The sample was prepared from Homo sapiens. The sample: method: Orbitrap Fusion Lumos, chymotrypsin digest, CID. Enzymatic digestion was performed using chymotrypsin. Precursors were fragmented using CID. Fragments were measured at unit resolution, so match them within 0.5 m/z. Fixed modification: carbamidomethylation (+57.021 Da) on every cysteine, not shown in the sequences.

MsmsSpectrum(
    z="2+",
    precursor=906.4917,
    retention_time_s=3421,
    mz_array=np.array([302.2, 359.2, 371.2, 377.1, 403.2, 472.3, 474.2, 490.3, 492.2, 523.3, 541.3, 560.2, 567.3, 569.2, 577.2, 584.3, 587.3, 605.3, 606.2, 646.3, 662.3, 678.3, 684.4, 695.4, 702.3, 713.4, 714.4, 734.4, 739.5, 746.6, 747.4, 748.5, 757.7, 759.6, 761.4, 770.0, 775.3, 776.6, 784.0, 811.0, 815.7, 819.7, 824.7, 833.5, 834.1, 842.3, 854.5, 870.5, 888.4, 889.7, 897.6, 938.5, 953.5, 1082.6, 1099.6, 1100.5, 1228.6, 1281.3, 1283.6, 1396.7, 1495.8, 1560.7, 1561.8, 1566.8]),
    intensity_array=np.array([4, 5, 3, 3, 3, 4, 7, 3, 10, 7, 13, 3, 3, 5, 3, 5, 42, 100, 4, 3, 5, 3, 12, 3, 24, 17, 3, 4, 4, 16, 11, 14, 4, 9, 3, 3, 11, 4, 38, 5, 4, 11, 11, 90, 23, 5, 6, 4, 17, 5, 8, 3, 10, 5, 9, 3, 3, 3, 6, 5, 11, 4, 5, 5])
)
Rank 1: KDVLQEPKTEDIVAVQ - near certain, 99%
Modifications: none; Formula: C79H134N20O28; Mass error: +0.7 ppm; Cleavages seen: 7 of 15; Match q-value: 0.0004; Neutral mass: 1810.969 Da
Peak labels:
  833.5 b15++ or y15-H2O++
  784.0 b14++
  713.4 b6
  748.5 b13++
  541.3 y10-H2O++
  1495.8 b13
  824.7 b15-H2O++
  1099.6 y10
  897.6 p-H2O++
  1283.6 b11
  584.3 b5
  1396.7 b12
  1082.6 y10-NH3
  1566.8 b14
  567.3 b5-NH3
  1228.6 y11
  695.4 b6-H2O
  1100.5 y10 isotope
  938.5 b8
  714.4 b6 isotope